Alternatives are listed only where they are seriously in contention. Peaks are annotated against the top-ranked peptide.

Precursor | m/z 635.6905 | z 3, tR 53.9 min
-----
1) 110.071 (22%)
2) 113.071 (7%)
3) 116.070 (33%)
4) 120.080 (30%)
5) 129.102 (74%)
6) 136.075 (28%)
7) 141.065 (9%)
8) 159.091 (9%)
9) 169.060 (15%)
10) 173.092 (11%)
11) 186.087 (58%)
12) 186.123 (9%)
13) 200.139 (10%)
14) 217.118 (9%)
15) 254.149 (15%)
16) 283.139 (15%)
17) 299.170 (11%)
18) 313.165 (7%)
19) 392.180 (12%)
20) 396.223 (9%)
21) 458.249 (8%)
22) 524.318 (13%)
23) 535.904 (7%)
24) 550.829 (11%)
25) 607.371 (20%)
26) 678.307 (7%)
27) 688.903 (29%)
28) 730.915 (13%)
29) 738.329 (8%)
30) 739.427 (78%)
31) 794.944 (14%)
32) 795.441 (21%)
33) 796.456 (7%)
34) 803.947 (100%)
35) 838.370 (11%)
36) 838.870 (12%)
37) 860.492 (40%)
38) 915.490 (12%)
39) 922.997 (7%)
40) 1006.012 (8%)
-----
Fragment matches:
- immonium Y, 136.075
- b2-NH3, 169.060
- b2, 186.087
- b3, 299.170
- y9^2, 550.829
- y10^2, 607.371
- y11^2, 688.903
- y12-NH3^2, 730.915
- y12^2, 739.427
- y13-H2O^2, 794.944
- y13-NH3^2, 795.441
- y13^2, 803.947
- y14^2, 860.492
Shortlist: {"ANIETYLLEKSRAIRQ": "very likely"}
Modifications: none
Molecular formula: C83H141N25O26
Calculated mass: 1904.0480 Da
Backbone bonds with an ion: 6 of 15
Observed mass: 1904.050 Da
Order taken from the database: A1-N2, L8-Q16

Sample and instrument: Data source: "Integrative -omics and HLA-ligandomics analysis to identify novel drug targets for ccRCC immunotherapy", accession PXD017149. Taxon: Homo sapiens. Experimental condition: material: tumor tissue; clinical group: clear cell renal cell carcinoma; extract: HLA class II peptides (Tü39 and L243 immunoprecipitation). Proteolytic digestion was not part of the sample preparation. Fragmentation was carried out by HCD, with LTQ Orbitrap as the instrument.